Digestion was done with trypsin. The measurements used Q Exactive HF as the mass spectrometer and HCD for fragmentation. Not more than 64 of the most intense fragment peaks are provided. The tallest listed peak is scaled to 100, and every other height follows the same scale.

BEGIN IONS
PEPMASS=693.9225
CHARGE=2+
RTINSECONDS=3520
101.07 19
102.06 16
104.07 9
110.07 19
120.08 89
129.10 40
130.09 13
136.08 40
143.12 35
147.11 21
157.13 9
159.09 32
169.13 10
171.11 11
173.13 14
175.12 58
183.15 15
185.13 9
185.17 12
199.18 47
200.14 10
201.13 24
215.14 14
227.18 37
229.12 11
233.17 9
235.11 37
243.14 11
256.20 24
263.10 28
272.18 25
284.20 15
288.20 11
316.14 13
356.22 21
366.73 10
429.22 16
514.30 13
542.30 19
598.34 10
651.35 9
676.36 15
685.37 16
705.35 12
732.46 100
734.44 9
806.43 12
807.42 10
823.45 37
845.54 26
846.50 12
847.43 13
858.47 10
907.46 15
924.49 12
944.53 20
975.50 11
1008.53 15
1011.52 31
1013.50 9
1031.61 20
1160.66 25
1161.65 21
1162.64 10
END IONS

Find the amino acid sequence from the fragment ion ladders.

The precursor, m/z 693.9225 with charge state 2+, has neutral mass 1385.830 Da.

y fragments, read from the C-terminus, starting with one water and one proton (19.018):
y1 175.12: +156.10 = R
y2 272.18: +97.06 = P
y ion 732.46: +460.28 = residues not identified by this step
y ion 845.54: +113.08 = L/I
y ion 1031.61: +186.07 = W
y ion 1160.66: +129.05 = E
Gap from the last y ion to MH+: 226.18 = tentatively L/I + L/I

Start at 1.007 (a proton) and follow the b series from the N-terminus:
b2 227.18: +226.17 = tentatively L/I + L/I
b3 356.22: +129.04 = E
b4 542.30: +186.08 = W

These steps get as far as [226.17]EWL[460.28]PR, leaving the gaps open. L is written for L/I.

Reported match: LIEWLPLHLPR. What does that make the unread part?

The gap of 226.17 is LI, calculated 226.168.
The gap of 460.28 is PLHL, calculated 460.280.
The whole peptide comes to 1385.818 Da, against 1385.830 measured.

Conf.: 99%
Fragment assignments:
ion	m/z
imm(E)	102.06
imm(H)	110.07
imm(W)	159.09
y1+	175.12
a2+	199.18
b2+	227.18
y2+	272.18
b3+	356.22
y6++	366.73
int(IEW)	429.22
b4+	542.30
y6+	732.46
b6-H2O+	734.44
y7+	845.54
y8+	1031.61
y9+	1160.66